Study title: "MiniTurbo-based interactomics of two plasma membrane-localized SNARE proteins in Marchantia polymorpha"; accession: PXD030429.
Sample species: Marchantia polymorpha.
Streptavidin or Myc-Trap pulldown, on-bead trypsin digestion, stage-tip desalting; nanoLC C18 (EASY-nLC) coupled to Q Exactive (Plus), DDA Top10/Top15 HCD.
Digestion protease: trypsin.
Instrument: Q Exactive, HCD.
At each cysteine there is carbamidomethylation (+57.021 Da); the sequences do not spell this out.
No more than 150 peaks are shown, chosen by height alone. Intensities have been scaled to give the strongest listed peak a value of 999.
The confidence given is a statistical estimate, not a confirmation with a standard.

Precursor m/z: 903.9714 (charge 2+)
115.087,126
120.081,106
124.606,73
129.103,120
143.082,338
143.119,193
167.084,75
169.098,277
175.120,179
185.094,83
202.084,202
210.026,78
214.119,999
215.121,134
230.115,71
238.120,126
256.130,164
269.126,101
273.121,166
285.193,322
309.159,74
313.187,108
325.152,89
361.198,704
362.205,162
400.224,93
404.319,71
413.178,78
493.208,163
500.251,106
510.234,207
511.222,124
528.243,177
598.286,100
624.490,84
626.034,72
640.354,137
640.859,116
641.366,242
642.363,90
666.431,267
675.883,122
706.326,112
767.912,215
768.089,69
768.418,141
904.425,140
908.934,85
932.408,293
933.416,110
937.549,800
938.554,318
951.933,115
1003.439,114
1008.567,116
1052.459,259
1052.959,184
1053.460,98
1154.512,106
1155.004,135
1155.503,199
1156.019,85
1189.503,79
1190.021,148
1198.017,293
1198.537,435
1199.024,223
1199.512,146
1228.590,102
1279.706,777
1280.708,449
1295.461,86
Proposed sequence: SNAPSAPSSAPSSPPLLAR
Chance of being right: 90%
Mods: none
Elemental formula: C77H127N23O27
Calculated mass: 1805.9272 Da
Bonds covered: 7 of 18
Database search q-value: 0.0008
Protein match: RAF-like serine/threonine-protein kinase PRAF (PRAF, A0A2R6XIK6)
Location: 371-389
Neutral mass: 1805.928 Da
Identified fragments: 937.55 y9; 1279.71 y13; 1280.71 y13+i; 938.55 y9+i; 666.43 y6; 767.91 y16^2; 510.23 b6-18; 202.08 b2; 175.12 y1; 528.24 b6; 273.12 b3; 256.13 int APS; 768.42 y16^2+i; 640.35 y13^2; 238.12 int APS-18; 511.22 b6-17; 675.88 y14^2; 640.86 y13^2+i; 500.25 a6